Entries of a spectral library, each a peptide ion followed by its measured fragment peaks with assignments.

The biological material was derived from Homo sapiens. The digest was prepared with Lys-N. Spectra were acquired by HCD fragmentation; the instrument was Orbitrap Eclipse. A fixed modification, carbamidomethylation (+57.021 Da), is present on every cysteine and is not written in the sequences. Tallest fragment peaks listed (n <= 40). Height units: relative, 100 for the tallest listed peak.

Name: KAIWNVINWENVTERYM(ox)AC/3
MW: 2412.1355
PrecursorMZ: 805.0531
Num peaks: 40
120.081 38
129.102 84
130.065 42
133.043 16 immonium C(cam)
136.076 30 immonium Y
159.091 100 immonium W
179.049 65 y1
186.124 15
229.040 32
250.086 32 y2
273.136 13 internal WN-CO
279.135 17
301.130 21 internal WN
313.223 19 b3
596.318 14 b5-NH3
613.343 19 b5
712.416 49 b6
716.295 17 y5
801.410 35
801.619 29
801.809 17
802.218 16
815.924 18
825.488 38 b7
845.331 24 y6
881.462 14
882.371 54 y7-CH4SO
939.537 62 b8
946.369 88 y7
951.996 15
969.492 21
973.752 47
973.997 31
982.469 14
1045.464 18 y8
1095.493 27 y9-CH4SO
1125.605 26 b9
1159.497 48 y9
1254.648 16 b10
1368.708 14 b11
ID confidence: very high

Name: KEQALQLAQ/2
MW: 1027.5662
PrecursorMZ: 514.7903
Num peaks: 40
129.066 5 y1-H2O
129.102 27
130.050 63 y1-NH3
136.076 8
147.076 100 y1
147.091 4
200.103 7 y2-H2O
201.086 11 y2-NH3
218.113 38 y2
229.023 9
240.134 5 b2-H2O
242.150 12 internal LQ
285.666 5 b5 2+
313.187 12 y3-H2O
331.195 5 y3
349.693 11 b6 2+
386.204 5 b3
424.219 5
441.247 6 y4-H2O
457.240 14 b4
542.330 4 a5
553.300 4 b5-NH3
568.272 4
570.324 33 b5
587.353 10
616.332 4
625.352 6
641.359 4
642.825 6
680.374 10 b6-H2O
681.353 15 b6-NH3
698.381 52 b6
706.869 11
769.423 6
783.470 8 a7
793.452 4 b7-H2O
794.445 9 b7-NH3
811.465 29 b7
865.477 4 b8-NH3
882.505 15 b8
ID confidence: very high